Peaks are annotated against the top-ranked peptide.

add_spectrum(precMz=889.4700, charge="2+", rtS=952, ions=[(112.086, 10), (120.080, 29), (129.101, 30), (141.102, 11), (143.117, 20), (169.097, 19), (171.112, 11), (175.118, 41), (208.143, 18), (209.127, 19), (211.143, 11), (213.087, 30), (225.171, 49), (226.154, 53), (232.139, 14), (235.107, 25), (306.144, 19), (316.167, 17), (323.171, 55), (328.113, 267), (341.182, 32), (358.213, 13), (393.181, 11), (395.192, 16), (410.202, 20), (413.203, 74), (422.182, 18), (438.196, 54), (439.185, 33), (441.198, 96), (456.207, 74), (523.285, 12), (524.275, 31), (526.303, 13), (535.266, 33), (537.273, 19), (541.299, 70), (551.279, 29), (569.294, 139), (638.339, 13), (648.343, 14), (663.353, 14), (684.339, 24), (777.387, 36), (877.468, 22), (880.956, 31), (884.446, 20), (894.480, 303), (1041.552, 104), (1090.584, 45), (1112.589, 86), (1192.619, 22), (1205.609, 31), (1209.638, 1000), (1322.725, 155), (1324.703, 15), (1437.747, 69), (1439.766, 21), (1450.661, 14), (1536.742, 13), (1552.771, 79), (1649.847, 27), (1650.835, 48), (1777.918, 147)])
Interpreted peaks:
175.118 → y1 +R
232.139 → y2 +G
537.273 → y5 +SAF
684.339 → y6 +F
894.480 → y8 +PL
1041.552 → y9 +F
1112.589 → y10 +A
1209.638 → y11 +P
1322.725 → y12 +L
1437.747 → y13 +D
1552.771 → y14 +D
1649.847 → y15 +P
226.154 → b2 +KP
341.182 → b3 +D
456.207 → b4 +D
569.294 → b5 +L
884.446 → b8 +PAF
1192.619 → y11-NH3
208.143 → b2-H2O
209.127 → b2-NH3
323.171 → b3-H2O
438.196 → b4-H2O
439.185 → b4-NH3
551.279 → b5-H2O
541.299 → a5
880.956 → precursor-NH3^2
1777.918 → precursor
141.102 → int(PA-CO)
169.097 → int(PA)
211.143 → int(LP)
213.087 → int(PD)
235.107 → int(FS)
306.144 → int(FSA)
316.167 → int(PAF)
328.113 → int(PDD)
358.213 → int(FPL)
441.198 → int(PDDL)
526.303 → int(PAFPL)
112.086 → R-NH3 immonium
120.080 → F immonium
Matches:
#1 KPDDLPAFPLFSAFGR, 0.99
Molecular formula: C85H124N20O22
Mass error: +3.1 ppm
Explained intensity: 84%
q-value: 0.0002
Residues whose order the peaks leave open: P9-L10, S12-F14

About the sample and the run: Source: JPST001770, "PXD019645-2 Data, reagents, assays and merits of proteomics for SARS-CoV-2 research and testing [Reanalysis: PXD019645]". Enzymatic digestion was performed using trypsin. Data were collected on Orbitrap Fusion Lumos.